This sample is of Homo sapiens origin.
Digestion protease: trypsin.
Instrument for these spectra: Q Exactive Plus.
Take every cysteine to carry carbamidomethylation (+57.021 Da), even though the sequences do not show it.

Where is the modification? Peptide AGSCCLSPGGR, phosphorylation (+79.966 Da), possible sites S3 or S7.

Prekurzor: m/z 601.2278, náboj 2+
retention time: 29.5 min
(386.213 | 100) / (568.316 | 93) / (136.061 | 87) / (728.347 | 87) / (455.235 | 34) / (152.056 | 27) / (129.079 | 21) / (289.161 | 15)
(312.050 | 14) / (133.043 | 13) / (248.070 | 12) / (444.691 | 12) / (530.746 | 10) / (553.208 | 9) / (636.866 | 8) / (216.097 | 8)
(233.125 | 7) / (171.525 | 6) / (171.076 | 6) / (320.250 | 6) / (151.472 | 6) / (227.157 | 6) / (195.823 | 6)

Take b(3) at 216.097 and y(5) at 553.208: this evidence fits S7 and not S3. Answer: S7 (AGSCCLS(ph)PGGR).

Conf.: very strong
Ion assignments:
imm. C(cam) 133.04
b(3) 216.10
int(SC) 248.07
y(3) 289.16
y(4) 386.21
y(8)-H3PO4 2+ 444.69
y(5)-H3PO4 455.24
y(5) 553.21
y(6)-H3PO4 568.32
y(7)-H3PO4 728.35